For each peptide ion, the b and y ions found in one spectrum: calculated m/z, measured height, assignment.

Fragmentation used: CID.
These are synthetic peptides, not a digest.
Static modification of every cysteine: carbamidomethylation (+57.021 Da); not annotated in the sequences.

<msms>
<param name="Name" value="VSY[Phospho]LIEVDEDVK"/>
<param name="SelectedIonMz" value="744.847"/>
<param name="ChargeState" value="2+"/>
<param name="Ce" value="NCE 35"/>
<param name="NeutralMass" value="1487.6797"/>
<mz>246.181 352.677 361.208 417.198 430.137 473.740 490.251 530.282 543.221 605.278 651.797 656.305 695.313 704.346 785.348 833.389 884.417 946.473 999.443 1059.557 1128.486 1243.513 1302.587 1342.581 1389.619</mz>
<rel_int>40 20 50 10 130 30 80 50 340 530 100 310 110 500 140 1000 210 360 70 210 30 90 100 90 10</rel_int>
<label>"y2" "y6++" "y3" "y7++" "b3" "y8++" "y4" "y9++" "b4" "y5" "y10++" "b5" "y11++" "y6" "b6" "y7" "b7" "y8" "b8" "y9" "b9" "b10" "y10" "b11" "y11"</label>
</msms>

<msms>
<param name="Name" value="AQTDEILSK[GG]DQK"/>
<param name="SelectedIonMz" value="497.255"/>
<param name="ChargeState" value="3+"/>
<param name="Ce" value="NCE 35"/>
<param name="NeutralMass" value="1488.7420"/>
<mz>200.103 275.171 301.151 360.188 390.198 416.730 473.272 537.793 545.220 595.307 608.296 632.336 645.830 658.304 672.326 709.860 719.368 771.388 832.452</mz>
<rel_int>80 80 10 60 30 90 70 20 20 60 60 40 1000 50 20 20 140 20 30</rel_int>
<label>"b2" "y2" "b3" "y5++" "y3" "y6++" "y7++" "y8++" "b5" "y9++" "b10++" "y4" "y10++" "b6" "b11++" "y11++" "y5" "b7" "y6"</label>
</msms>

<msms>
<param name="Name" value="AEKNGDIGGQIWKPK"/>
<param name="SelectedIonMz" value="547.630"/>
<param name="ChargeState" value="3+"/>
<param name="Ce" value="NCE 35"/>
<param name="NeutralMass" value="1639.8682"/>
<mz>186.634 201.087 244.166 308.140 329.182 336.216 372.261 393.193 400.245 428.756 443.225 457.266 485.733 500.246 513.808 542.275 558.340 571.322 599.833 615.273 635.315 656.854 671.424 699.362 720.902 728.357 747.889 785.379 799.482 842.400 856.504 913.525 970.459 1083.543 1269.622</mz>
<rel_int>20 80 130 10 30 40 80 20 20 80 30 140 70 30 770 60 300 20 60 310 30 340 200 70 1000 120 50 60 30 30 30 50 90 20 10</rel_int>
<label>"y3++" "b2" "y2" "b6++" "b3" "y5++" "y3" "b8++" "y6++" "y7++" "b4" "y8++" "b10++" "b5" "y9++" "b11++" "y4" "y10++" "y11++" "b6" "b12++" "y12++" "y5" "b13++" "y13++" "b7" "b14++" "b8" "y6" "b9" "y7" "y8" "b10" "b11" "b12"</label>
</msms>

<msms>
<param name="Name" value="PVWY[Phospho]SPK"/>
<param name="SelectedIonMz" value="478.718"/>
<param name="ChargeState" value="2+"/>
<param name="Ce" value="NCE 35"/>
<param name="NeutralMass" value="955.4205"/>
<mz>197.128 331.198 380.657 383.208 430.191 574.227 626.237 713.269 760.307 810.322 859.375</mz>
<rel_int>160 20 10 30 20 100 20 20 1000 10 90</rel_int>
<label>"b2" "y3" "y5++" "b3" "y6++" "y4" "b4" "b5" "y5" "b6" "y6"</label>
</msms>

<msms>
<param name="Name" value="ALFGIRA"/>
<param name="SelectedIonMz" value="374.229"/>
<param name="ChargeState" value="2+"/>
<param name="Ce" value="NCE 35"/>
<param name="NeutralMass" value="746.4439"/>
<mz>185.128 246.156 282.169 329.705 332.197 338.711 359.240 389.218 416.262 502.302 563.330 658.404</mz>
<rel_int>310 20 190 70 110 10 40 20 230 20 1000 10</rel_int>
<label>"b2" "y2" "y5++" "b6++" "b3" "y6++" "y3" "b4" "y4" "b5" "y5" "b6"</label>
</msms>

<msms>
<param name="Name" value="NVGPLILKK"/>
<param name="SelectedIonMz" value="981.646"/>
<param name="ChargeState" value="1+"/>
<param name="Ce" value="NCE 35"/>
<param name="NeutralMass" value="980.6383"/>
<mz>388.292 481.277 501.376 594.361 707.445 711.513 768.534 835.540 867.603</mz>
<rel_int>169 127 155 338 408 352 1000 338 296</rel_int>
<label>"y3" "b5" "y4" "b6" "b7" "y6" "y7" "b8" "y8"</label>
</msms>

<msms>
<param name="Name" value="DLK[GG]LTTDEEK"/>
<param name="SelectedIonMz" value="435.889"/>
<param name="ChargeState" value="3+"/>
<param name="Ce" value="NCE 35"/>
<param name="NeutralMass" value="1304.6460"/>
<mz>138.581 147.113 203.103 229.118 236.132 260.616 276.155 292.674 311.140 343.198 361.664 393.721 405.198 418.206 451.235 471.256 515.756 520.225 539.275 580.278 584.340 595.817 621.273 685.388 722.320 835.404</mz>
<rel_int>10 10 10 230 30 20 90 100 160 290 200 30 90 510 10 230 40 170 1000 30 100 100 390 40 200 30</rel_int>
<label>"y2++" "y1" "y3++" "b2" "b3++" "y4++" "y2" "b4++" "y5++" "b5++" "y6++" "b6++" "y3" "y7++" "b7++" "b3" "b8++" "y4" "y8++" "b9++" "b4" "y9++" "y5" "b5" "y6" "y7"</label>
</msms>

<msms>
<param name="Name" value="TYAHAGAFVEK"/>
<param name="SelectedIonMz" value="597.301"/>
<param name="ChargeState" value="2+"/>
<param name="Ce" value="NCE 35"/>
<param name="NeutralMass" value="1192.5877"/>
<mz>265.118 276.155 336.155 336.659 375.224 410.193 429.727 459.727 465.246 473.214 522.292 524.248 544.251 546.777 650.351 672.310 721.388 819.378 858.447 918.447 929.484 1047.489</mz>
<rel_int>172 69 69 23 57 11 770 23 1000 230 103 115 333 195 598 69 689 115 402 161 402 253</rel_int>
<label>"b2" "y2" "b3" "b7++" "y3" "b8++" "y8++" "b9++" "y9++" "b4" "y4" "b10++" "b5" "y10++" "y6" "b7" "y7" "b8" "y8" "b9" "y9" "b10"</label>
</msms>

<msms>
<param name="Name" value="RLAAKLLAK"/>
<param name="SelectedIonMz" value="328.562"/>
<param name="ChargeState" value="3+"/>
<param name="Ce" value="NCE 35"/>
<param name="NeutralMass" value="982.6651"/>
<mz>147.113 218.150 222.663 270.192 286.710 322.229 331.234 341.230 357.747 383.769 412.267 414.289 419.287 444.318 540.362 572.413 653.446</mz>
<rel_int>370 370 400 140 120 50 140 240 20 420 1000 50 270 810 540 40 40</rel_int>
<label>"y1" "y2" "y4++" "b2" "y5++" "y6++" "y3" "b3" "y7++" "b7++" "b4" "y8++" "b8++" "y4" "b5" "y5" "b6"</label>
</msms>

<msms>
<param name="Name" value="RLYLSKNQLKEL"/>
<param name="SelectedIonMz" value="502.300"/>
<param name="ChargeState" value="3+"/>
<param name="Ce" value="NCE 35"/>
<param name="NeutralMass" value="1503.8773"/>
<mz>195.123 261.145 270.192 315.695 317.190 372.716 381.237 389.239 433.256 436.764 438.259 480.280 536.822 546.340 558.830 618.353 622.877 630.382 633.372 674.895 687.399 744.425 761.467 872.520 875.510 959.552 1003.568 1116.652</mz>
<rel_int>67 80 53 13 27 213 27 227 253 93 187 173 80 627 267 27 1000 240 640 40 640 360 413 53 27 27 27 40</rel_int>
<label>"y3++" "y2" "b2" "y5++" "b5++" "y6++" "b6++" "y3" "b3" "y7++" "b7++" "y8++" "y9++" "b4" "b9++" "y10++" "b10++" "y5" "b5" "y11++" "b11++" "y6" "b6" "y7" "b7" "y8" "b8" "b9"</label>
</msms>

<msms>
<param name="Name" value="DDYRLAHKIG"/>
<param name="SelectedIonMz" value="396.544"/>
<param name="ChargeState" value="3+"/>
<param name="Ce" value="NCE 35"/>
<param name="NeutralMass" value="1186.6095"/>
<mz>189.123 227.642 231.061 263.161 275.616 317.218 319.703 332.158 367.677 436.206 454.277 479.285 500.254 525.314 536.799 550.226 556.796 663.310 734.347</mz>
<rel_int>10 100 120 30 40 70 1000 30 130 50 260 730 100 50 190 70 80 50 30</rel_int>
<label>"y2" "y4++" "b2" "y5++" "b4++" "y3" "y6++" "b5++" "b6++" "b7++" "y4" "y8++" "b8++" "y5" "y9++" "b4" "b9++" "b5" "b6"</label>
</msms>